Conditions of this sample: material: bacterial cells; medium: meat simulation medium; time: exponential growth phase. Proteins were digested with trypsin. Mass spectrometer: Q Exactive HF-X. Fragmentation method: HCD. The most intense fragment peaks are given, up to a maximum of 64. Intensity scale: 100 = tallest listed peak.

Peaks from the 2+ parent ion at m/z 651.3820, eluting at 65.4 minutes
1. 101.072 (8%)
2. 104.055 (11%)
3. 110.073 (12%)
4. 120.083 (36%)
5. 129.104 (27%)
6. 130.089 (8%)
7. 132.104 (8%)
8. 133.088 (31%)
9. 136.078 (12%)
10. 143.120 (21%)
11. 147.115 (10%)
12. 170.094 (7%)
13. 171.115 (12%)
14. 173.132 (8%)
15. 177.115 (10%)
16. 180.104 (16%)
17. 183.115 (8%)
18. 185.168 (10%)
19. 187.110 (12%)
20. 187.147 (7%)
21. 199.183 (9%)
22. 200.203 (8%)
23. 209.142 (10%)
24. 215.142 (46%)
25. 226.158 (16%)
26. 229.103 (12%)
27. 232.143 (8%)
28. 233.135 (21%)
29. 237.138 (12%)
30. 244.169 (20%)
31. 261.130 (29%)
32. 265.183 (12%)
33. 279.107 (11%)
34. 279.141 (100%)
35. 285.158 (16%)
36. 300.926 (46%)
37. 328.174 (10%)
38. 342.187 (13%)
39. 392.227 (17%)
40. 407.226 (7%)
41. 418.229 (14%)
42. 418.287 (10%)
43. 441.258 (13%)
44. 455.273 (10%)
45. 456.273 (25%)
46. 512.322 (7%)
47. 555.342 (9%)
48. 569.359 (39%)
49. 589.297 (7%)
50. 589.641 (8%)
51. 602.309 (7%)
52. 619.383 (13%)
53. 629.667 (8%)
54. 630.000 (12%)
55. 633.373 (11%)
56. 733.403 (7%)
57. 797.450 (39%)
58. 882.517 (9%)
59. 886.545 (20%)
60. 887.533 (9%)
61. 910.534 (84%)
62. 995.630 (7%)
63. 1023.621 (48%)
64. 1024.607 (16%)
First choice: KPMVLPMLIM(+15.99)I (0.99)
PTMs: oxidation on M10
Molecular formula: C60H108N12O13S3
Theoretical neutral mass: 1300.7321 Da
Precursor mass error: +13.3 ppm
Stretches of unproven order: K1-P2, M3-V4, P6-M7
Assigned peaks: M immonium 104.055, y1 132.104, y2-CH4SO 215.142, b2 226.158, y2-H2O 261.130, y2 279.141, int(PMV) 328.174, int(LPM) 342.187, y3 392.227, int(PMVL) 441.258, int(LPML) 455.273, b4 456.273, b9++ 512.322, b5 569.359, int(PMLIM(+15.99)) 602.309, parent-CH4SO++ 619.383, y6 733.403, b7 797.450, b8 910.534, a9 995.630, b9 1023.621